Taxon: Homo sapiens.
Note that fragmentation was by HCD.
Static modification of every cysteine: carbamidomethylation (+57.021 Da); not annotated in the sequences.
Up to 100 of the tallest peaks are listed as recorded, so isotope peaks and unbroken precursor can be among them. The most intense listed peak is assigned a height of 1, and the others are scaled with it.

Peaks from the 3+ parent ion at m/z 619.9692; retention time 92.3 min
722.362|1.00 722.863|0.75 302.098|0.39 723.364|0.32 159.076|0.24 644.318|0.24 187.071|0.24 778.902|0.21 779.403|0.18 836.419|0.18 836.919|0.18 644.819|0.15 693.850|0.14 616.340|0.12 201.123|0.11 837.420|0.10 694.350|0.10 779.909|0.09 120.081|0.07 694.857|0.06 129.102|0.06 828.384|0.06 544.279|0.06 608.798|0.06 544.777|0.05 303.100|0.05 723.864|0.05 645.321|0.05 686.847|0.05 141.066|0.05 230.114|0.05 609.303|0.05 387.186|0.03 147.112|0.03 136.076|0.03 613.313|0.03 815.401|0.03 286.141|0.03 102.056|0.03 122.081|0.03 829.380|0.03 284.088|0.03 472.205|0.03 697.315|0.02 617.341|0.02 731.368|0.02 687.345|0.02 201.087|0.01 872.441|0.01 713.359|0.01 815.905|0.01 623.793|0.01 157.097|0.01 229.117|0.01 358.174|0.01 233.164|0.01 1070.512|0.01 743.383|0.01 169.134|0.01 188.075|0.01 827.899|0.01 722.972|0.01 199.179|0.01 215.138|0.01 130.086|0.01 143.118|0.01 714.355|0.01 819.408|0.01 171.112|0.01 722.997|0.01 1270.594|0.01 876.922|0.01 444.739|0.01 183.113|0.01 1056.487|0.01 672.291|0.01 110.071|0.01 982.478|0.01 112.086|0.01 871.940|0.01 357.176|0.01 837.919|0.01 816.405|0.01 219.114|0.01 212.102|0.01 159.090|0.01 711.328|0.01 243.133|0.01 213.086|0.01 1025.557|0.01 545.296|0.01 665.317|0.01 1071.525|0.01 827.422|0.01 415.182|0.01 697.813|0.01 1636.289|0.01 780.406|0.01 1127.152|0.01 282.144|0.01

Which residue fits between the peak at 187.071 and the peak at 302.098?
The difference is 115.027, which corresponds to aspartate (D), residue mass 115.027.

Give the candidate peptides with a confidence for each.
#1 DADIGVAEAERDAGIREA [99%]

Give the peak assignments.
immonium E at 102.056, immonium R-NH3 at 112.086, internal GV-CO at 129.102, internal IG-CO at 143.118, internal GV at 157.097, a2 at 159.076, internal IG at 171.112, b2 at 187.071, b2+i at 188.075, y2-H2O at 201.087, internal DI-CO at 201.123, internal DI at 229.117, b3-H2O at 284.088, internal DIG at 286.141, b3 at 302.098, b3+i at 303.100, internal ADIG at 357.176, y3-NH3 at 358.174, a4 at 387.186, b4 at 415.182, b5 at 472.205, y10^2 at 544.279, y10^2+i at 544.777, y11^2 at 608.798, y11^2+i at 609.303, y6 at 616.340, y6+i at 617.341, y12^2 at 644.318, y12^2+i at 644.819, y12^2+2i at 645.321, y13^2 at 693.850, y13^2+i at 694.350, y13^2+2i at 694.857, y7-H2O at 713.359, y14^2 at 722.362, y14^2+i at 722.863, y14^2+2i at 723.364, y14^2+3i at 723.864, y7 at 731.368, y15^2 at 778.902, y15^2+i at 779.403, y15^2+2i at 779.909, y15^2+3i at 780.406, y16-H2O^2 at 827.422, y16-NH3^2 at 827.899, y16^2 at 836.419, y16^2+i at 836.919, y16^2+2i at 837.420, y16^2+3i at 837.919, y17^2 at 871.940, y17^2+i at 872.441, y10-NH3 at 1070.512, y12-NH3 at 1270.594

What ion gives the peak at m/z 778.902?
Ion: y15^2. m/z: 778.902. Corresponds to the last 15 residues (IGVAEAERDAGIREA), charge 2+.

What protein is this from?
Flotillin-2 (FLOT2, Q14254), residues 178 to 195.